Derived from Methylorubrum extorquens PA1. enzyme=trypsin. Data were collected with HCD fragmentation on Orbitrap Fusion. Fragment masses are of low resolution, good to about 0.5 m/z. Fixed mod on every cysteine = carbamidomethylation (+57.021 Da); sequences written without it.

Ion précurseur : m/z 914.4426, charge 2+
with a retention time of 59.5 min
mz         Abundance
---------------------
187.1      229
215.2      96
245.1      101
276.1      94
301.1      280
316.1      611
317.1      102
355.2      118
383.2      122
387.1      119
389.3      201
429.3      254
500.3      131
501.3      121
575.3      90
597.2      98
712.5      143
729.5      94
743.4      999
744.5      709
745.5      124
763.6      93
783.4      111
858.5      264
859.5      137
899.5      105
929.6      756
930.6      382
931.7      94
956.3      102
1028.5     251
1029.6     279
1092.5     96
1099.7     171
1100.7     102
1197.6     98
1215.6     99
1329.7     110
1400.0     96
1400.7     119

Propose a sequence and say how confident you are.
ADEIANDAVADPAGELTR - confident, 99%

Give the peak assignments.
  276.1 y2
  389.3 y3
  575.3 y5
  743.4 y7
  858.5 y8
  929.6 y9
  1028.5 y10
  1099.7 y11
  1400.0 y14
  187.1 b2
  316.1 b3
  429.3 b4
  500.3 b5
  729.5 b7
  899.5 b9
  1197.6 y12-NH3
  597.2 b6-NH3
  712.5 b7-NH3
  783.4 b8-NH3
  859.5 y8 isotope
  930.6 y9 isotope
  1100.7 y11 isotope

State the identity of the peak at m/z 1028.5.
At m/z 1028.5: y10, corresponding to the last 10 residues (VADPAGELTR), charge 1+.

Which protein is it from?
DUF465 domain-containing protein (TK0001_3974, A0A2N9ATD1), residues 7 to 24; the same sequence is also encoded elsewhere (other genes: 2).

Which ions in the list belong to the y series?
y2, y3, y5, y7, y8, y9, y10, y11 and y14.